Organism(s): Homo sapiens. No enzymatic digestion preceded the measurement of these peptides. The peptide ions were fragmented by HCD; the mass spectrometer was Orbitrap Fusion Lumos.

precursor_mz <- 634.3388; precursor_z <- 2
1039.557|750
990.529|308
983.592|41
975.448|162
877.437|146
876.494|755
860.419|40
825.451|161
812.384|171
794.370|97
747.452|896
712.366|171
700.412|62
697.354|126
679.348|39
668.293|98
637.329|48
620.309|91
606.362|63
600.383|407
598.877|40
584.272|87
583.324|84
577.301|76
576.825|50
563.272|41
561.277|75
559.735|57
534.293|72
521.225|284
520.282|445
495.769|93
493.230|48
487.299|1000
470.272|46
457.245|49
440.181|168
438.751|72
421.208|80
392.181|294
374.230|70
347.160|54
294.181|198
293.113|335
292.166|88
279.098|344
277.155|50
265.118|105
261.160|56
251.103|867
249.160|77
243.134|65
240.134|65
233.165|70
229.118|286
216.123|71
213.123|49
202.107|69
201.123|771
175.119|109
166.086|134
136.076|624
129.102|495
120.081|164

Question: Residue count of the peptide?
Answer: 10 amino acid residues.

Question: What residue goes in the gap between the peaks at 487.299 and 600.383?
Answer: The spacing of 113.084 matches leucine or isoleucine (L/I), whose residue mass is 113.084.

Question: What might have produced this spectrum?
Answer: DIYEFLPSKR (0.99)

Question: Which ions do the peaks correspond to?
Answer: 120.08 is Imm-F | 136.08 is Imm-Y | 175.12 is y1 | 201.12 is a2 | 229.12 is b2 | 233.17 is FL-CO internal | 249.16 is IY-CO internal | 261.16 is FL internal | 265.12 is YE-CO internal | 277.16 is IY internal | 293.11 is YE internal | 374.23 is y6^2 | 392.18 is b3 | 438.75 is y7^2 | 440.18 is YEF internal | 470.27 is y4-NH3 | 487.30 is y4 | 493.23 is a4 | 520.28 is y8^2 | 521.23 is b4 | 576.83 is y9^2 | 600.38 is y5 | 668.29 is b5 | 747.45 is y6 | 860.42 is b7-H2O | 876.49 is y7 | 1039.56 is y8
Looks chimeric with: DYLEKYYKF [z=2] - 166.09 is y1 | 279.10 is b2 | 294.18 is y2 | 457.25 is y3 | 620.31 is y4 | 812.38 is b6 | 975.45 is b7 | 990.53 is y7